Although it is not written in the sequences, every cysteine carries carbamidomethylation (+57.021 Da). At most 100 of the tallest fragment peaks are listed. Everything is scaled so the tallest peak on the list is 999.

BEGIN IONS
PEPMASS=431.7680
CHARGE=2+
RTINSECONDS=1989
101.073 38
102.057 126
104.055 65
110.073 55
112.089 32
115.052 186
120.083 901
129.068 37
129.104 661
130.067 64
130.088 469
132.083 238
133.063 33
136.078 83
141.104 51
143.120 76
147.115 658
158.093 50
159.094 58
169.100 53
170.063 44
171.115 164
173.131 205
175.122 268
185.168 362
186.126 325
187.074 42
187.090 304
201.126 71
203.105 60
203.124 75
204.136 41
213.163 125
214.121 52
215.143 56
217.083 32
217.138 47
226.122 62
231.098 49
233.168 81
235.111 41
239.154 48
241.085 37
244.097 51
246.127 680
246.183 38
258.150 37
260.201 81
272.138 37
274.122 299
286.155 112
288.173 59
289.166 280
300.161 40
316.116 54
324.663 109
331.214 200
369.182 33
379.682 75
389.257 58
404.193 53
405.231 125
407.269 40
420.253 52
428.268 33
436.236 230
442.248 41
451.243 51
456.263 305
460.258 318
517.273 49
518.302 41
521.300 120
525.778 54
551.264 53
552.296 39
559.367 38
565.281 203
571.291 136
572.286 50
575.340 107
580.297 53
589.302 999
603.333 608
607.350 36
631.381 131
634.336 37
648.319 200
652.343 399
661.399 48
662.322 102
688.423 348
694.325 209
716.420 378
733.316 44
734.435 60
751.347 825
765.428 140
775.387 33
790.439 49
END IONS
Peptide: VRAEFLK
Probability correct: 80%
Annotation:
| m/z | ion |
|---|---|
| 147.115 | y1 |
| 260.201 | y2 |
| 407.269 | y3 |
| 607.350 | y5 |
| 456.263 | b4 |
| 603.333 | b5 |
| 716.420 | b6 |
| 129.104 | y1-H2O |
| 130.088 | y1-NH3 |
| 389.257 | y3-H2O |
| 518.302 | y4-H2O |
| 239.154 | b2-NH3 |
| 428.268 | a4 |
| 575.340 | a5 |
| 688.423 | a6 |
| 102.057 | E immonium |
| 112.089 | R-NH3 immonium |
| 120.083 | F immonium |
Apparently also in the isolation window: VLMTSSVK/2 at m/z 432.75, with b2 213.163, y2 246.183, y4 420.253, y5 521.300, y6 652.343, y7 765.428

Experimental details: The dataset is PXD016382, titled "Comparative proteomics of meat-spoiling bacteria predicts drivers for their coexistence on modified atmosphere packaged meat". Recorded for this sample: material: bacterial cells; medium: meat simulation medium; time: exponential growth phase. Digestion protease: trypsin. Setup: Q Exactive HF-X, HCD.